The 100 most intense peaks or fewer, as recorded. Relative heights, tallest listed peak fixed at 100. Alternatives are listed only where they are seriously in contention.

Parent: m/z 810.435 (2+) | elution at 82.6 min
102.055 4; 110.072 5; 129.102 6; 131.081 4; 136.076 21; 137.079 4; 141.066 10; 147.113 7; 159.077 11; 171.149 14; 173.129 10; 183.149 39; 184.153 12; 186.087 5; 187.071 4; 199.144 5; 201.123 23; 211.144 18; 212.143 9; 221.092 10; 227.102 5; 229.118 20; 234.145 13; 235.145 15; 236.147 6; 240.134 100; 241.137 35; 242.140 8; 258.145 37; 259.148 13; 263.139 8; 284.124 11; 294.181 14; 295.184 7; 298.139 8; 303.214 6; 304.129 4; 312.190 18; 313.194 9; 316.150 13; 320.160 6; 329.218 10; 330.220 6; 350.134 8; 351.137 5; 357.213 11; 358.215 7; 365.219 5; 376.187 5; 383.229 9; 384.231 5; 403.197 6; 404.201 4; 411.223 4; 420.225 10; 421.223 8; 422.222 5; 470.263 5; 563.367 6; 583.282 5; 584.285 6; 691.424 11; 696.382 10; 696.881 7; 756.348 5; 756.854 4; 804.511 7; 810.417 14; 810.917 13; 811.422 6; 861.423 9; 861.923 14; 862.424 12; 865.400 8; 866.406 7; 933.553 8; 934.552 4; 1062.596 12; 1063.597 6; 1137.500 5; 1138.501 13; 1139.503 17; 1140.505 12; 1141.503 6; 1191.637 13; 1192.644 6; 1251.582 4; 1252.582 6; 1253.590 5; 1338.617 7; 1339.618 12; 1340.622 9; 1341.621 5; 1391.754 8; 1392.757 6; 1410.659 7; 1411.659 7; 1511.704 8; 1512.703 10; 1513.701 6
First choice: VESLEEEIQFLRK [99%]
Molecular formula: C72H118N18O24
Matched intensity: 19%
Protein: Glial fibrillary acidic protein (Gfap, P03995)
Position in protein: 187-199
Taxon: Mus musculus
Measured neutral mass: 1618.855 Da
Peak annotations: a2 201.123, b2 229.118, y9 1191.637, b3 316.150, y8 1062.596, y5 691.424, y11^2 696.382, y11 1391.754, b3-18 298.139, y7 933.553, y6 804.511, y1 147.113, y11^2 13C 696.881, y9 13C 1192.644, y2 303.214, y8 13C 1063.597, y4 563.367, y11 13C 1392.757, y1-18 129.102, b4-18 411.223, y7 13C 934.552, imm(E) 102.055

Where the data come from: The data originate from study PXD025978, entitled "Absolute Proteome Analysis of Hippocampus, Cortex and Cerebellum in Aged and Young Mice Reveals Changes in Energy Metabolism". The material is from Mus musculus. The sample: strain: C57BL/10J; extract: SDS lysate, MED FASP LysC and trypsin digest. The proteins underwent trypsin digestion. Precursors were fragmented using HCD; instrument: Q Exactive HF.